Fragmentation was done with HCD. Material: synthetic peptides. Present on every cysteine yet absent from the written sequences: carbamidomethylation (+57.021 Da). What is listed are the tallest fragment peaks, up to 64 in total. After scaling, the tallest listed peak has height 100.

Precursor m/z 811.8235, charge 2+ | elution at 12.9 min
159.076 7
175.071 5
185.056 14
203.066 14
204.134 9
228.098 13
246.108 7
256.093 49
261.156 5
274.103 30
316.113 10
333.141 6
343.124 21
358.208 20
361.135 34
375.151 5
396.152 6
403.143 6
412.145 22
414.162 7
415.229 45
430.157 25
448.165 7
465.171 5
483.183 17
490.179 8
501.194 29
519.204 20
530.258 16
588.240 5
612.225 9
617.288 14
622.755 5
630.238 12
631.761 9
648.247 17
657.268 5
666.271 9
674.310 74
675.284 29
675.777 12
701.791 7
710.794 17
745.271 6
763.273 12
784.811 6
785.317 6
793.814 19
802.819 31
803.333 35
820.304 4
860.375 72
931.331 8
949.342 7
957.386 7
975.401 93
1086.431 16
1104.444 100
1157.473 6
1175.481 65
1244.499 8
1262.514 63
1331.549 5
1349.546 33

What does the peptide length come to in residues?
Residues: 18.

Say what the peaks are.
[(159.076, "internal SA"), (175.071, "a2"), (185.056, "b2-18"), (203.066, "b2"), (204.134, "y2"), (246.108, "a3"), (256.093, "b3-18"), (261.156, "y3"), (274.103, "b3"), (316.113, "internal AED"), (333.141, "a4"), (343.124, "b4-18"), (358.208, "y4"), (361.135, "b4"), (375.151, "internal SSAE"), (403.143, "internal SAED"), (415.229, "y5"), (430.157, "b5-18"), (448.165, "b5"), (501.194, "b6-18"), (519.204, "b6"), (530.258, "y6"), (588.240, "y13^2"), (617.288, "y7"), (622.755, "y14-18^2"), (630.238, "b7-18"), (631.761, "y14^2"), (648.247, "b7"), (666.271, "y15-18^2"), (674.310, "y8"), (701.791, "y16-18^2"), (710.794, "y16^2"), (763.273, "b8"), (802.819, "precursor-18^2"), (860.375, "y10"), (931.331, "b10-18"), (949.342, "b10"), (957.386, "y11-18"), (975.401, "y11"), (1086.431, "y12-18"), (1104.444, "y12"), (1157.473, "y13-18"), (1175.481, "y13"), (1244.499, "y14-18"), (1262.514, "y14"), (1349.546, "y15")]

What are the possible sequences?
DSASSAEDGEGSDGPGGK (0.99)

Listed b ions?
b2, b3, b4, b5, b6, b7, b8 and b10.

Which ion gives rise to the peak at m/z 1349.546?
The signal at m/z 1349.546 corresponds to y15, namely the last 15 residues (SSAEDGEGSDGPGGK), charge 1+.

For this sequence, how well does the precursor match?
Expected m/z 811.8243; deviation -0.9 ppm.

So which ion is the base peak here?
The peak at m/z 1104.444 is y12: the last 12 residues (EDGEGSDGPGGK), charge 1+.